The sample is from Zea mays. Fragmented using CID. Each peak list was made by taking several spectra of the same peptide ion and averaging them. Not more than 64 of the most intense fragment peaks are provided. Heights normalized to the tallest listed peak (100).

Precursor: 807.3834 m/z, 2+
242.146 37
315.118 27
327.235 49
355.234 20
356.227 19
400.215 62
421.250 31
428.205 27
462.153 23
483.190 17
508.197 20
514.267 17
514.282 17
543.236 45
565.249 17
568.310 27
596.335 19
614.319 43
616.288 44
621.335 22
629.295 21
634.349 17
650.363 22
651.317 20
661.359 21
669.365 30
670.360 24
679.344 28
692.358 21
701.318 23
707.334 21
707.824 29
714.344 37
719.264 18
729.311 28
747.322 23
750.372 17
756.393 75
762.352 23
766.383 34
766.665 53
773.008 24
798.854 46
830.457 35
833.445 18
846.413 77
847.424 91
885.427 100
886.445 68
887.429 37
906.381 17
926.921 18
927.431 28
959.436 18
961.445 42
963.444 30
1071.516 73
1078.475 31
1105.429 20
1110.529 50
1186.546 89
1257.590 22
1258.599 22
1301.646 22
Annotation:
b3+ 315.118
a4+ 400.215
y3+ 421.250
b4+ 428.205
b5+ 543.236
y4+ 568.310
y5+ 669.365
y5+ M+1 670.360
a6+ 701.318
y11++ 707.334
y11++ M+1 707.824
b6+ 729.311
y6+ 756.393
p-NH3++ 798.854
y7+ 885.427
y7+ M+1 886.445
y8+ 1071.516
y9+ 1186.546
Sequence: AENLDWESTFFVR, 0.99
Modifications: none
Explained intensity: 38%